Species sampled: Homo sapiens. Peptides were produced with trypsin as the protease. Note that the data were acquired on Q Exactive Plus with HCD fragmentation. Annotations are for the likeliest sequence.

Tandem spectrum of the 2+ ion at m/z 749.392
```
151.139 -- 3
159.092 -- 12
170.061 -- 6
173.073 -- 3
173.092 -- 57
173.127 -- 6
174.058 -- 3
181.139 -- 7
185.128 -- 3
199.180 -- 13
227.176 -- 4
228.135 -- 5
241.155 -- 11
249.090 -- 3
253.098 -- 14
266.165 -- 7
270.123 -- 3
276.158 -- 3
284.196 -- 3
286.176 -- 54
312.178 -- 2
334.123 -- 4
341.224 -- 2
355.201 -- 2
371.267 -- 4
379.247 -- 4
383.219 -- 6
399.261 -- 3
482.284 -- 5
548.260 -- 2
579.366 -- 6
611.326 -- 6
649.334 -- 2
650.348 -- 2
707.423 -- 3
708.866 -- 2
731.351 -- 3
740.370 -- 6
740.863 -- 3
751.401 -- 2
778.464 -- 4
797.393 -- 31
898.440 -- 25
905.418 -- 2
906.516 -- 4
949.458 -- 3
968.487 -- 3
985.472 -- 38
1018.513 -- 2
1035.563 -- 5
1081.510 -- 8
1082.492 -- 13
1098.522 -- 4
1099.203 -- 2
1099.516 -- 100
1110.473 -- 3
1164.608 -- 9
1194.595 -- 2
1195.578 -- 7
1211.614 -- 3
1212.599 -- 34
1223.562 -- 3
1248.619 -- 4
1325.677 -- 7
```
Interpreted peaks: y1 +R(+6) 181.139, y2 +M 312.178, y3 +A 383.219, y4 +V 482.284, y5 +E 611.326, y6 +E 740.370, y7 +G 797.393, y8 +T 898.440, y9 +S 985.472, y10 +N 1099.516, y11 +I 1212.599, y12 +L 1325.677, b2 +TA 173.092, b3 +L 286.176, b4 +I 399.261, y10-H2O 1081.510, y10-NH3 1082.492, y11-H2O 1194.595, y11-NH3 1195.578, a4 371.267, int. AL 185.128, int. LI-CO 199.180, int. LI 227.176, int. IN 228.135
Proposed sequence: TALINSTGEEVAMR(+6), 0.99
Modifications: a heavy SILAC label on R14
Calculated monoisotopic mass: 1496.7600 Da
Bonds covered: 12 of 13
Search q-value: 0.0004
Order not fixed by the main ion series: T1-A2